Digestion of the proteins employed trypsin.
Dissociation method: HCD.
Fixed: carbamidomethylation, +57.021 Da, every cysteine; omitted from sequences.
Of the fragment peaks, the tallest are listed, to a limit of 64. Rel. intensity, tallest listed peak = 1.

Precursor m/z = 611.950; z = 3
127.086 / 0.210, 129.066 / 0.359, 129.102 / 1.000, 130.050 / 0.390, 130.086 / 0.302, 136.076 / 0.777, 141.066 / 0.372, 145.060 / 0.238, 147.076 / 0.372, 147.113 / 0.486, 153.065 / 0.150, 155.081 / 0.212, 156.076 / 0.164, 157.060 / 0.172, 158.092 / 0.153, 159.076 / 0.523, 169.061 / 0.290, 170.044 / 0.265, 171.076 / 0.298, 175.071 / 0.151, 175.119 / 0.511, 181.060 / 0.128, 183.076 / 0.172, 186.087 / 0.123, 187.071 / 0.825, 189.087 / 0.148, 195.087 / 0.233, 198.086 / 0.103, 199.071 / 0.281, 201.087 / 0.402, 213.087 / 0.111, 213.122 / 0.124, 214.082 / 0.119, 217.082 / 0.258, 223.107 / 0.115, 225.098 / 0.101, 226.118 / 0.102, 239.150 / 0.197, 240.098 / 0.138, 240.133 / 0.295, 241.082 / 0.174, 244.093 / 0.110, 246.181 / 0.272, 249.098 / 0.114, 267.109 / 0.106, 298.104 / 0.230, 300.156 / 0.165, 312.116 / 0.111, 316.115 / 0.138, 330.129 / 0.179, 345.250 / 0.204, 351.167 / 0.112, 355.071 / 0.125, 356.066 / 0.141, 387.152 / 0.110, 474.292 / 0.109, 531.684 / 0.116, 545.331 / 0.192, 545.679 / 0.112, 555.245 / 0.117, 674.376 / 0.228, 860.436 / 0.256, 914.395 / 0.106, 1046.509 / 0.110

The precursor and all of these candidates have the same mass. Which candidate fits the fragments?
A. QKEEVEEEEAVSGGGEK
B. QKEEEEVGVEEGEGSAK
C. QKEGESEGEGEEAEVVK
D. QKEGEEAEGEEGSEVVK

C
b and y ions with a match: 1 for A, 1 for B, 8 for C and 4 for D.

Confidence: very high, 99%
Assigned peaks: 147.113 y1; 246.181 y2; 345.250 y3; 474.292 y4; 545.331 y5; 674.376 y6; 860.436 y8; 1046.509 y10; 129.102 y1-H2O; 130.086 y1-NH3; 239.150 b2-H2O; 240.133 b2-NH3; 555.245 b5-NH3